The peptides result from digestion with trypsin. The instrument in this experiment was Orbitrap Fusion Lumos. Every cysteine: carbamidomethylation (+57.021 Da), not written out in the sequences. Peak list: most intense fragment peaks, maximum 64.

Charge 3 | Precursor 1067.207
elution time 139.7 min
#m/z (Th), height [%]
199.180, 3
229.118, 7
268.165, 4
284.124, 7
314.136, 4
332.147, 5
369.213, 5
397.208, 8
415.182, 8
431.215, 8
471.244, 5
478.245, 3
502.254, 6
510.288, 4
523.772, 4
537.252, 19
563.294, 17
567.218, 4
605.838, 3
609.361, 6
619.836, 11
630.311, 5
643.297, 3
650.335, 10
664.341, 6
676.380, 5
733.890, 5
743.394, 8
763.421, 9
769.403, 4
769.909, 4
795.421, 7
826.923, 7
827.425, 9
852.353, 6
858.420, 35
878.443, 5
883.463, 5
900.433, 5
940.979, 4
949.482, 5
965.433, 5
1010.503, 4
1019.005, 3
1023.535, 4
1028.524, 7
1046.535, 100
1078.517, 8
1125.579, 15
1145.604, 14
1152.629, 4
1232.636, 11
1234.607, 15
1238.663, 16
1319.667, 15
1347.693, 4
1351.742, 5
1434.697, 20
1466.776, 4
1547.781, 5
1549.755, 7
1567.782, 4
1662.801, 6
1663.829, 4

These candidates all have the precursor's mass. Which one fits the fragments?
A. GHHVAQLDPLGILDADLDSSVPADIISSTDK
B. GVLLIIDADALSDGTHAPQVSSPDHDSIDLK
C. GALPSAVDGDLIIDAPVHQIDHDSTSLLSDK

Answer: A, GHHVAQLDPLGILDADLDSSVPADIISSTDK. Matched b and y ion counts: 32 for A, 1 for B and 1 for C.

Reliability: 0.99
Marked peaks: int LD at 229.118, int PLG at 268.165, int PAD at 284.124, b3-18 at 314.136, b3 at 332.147, int PADI at 397.208, int LDAD at 415.182, b4 at 431.215, b9^2 at 478.245, b5 at 502.254, int PADII at 510.288, y10^2 at 523.772, y5 at 537.252, b11^2 at 563.294, int PLGILD at 609.361, b12^2 at 619.836, b6 at 630.311, y6 at 650.335, b13^2 at 676.380, b14^2 at 733.890, b7 at 743.394, y7 at 763.421, b15^2 at 769.403, b15^2+i at 769.909, b16^2 at 826.923, b16^2+i at 827.425, b8 at 858.420, y8 at 878.443, b17^2 at 883.463, b18^2 at 940.979, y9 at 949.482, b20-18^2 at 1019.005, y10-18 at 1028.524, y10 at 1046.535, b11 at 1125.579, y11 at 1145.604, y12 at 1232.636, b12 at 1238.663, y13 at 1319.667, b13 at 1351.742, y14 at 1434.697, b14 at 1466.776, y15 at 1547.781, y16 at 1662.801